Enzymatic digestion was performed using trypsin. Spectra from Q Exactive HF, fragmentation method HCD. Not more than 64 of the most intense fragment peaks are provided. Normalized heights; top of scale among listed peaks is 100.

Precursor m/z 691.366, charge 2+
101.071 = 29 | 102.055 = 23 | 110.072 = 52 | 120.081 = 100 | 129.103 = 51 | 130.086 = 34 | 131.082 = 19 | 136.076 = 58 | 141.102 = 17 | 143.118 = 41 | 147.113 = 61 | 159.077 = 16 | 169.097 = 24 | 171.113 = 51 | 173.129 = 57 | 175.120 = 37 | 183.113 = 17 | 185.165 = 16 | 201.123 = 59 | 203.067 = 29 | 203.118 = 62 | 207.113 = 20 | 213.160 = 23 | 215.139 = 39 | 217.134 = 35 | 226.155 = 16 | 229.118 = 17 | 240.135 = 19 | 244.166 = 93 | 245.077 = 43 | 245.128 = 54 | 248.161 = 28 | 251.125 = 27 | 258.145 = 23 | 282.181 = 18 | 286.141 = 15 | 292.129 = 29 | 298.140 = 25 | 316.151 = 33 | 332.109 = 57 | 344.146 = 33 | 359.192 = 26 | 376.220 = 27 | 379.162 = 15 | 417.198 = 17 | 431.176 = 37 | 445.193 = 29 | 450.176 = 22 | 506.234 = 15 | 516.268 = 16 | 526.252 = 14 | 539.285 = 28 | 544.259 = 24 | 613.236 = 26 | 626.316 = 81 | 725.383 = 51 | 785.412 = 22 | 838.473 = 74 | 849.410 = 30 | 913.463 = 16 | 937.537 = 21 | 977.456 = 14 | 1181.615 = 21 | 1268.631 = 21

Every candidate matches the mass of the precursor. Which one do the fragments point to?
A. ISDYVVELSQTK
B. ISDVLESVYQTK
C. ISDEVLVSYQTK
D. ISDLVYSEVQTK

C: ISDEVLVSYQTK. Matched b and y ions stand at 7 for A, 9 for B, 14 for C and 7 for D.

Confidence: confident, 99%
Ion assignments: y(5) 626.32, y(7) 838.47, y(1) 147.11, b(2) 201.12, imm Y 136.08, internal SDE 332.11, a(2) 173.13, y(1)-H2O 129.10, y(6) 725.38, internal SDEV 431.18, y(1)-NH3 130.09, b(3) 316.15, internal DEV 344.15, b(4) 445.19, imm Q 101.07, y(2) 248.16, y(4) 539.29, y(3) 376.22, y(3)-NH3 359.19, b(3)-H2O 298.14, b(5) 544.26, imm E 102.06, y(8) 937.54, y(10) 1181.62, y(11) 1268.63, b(2)-H2O 183.11, a(4) 417.20, a(5) 516.27, internal SYQ 379.16, b(5)-H2O 526.25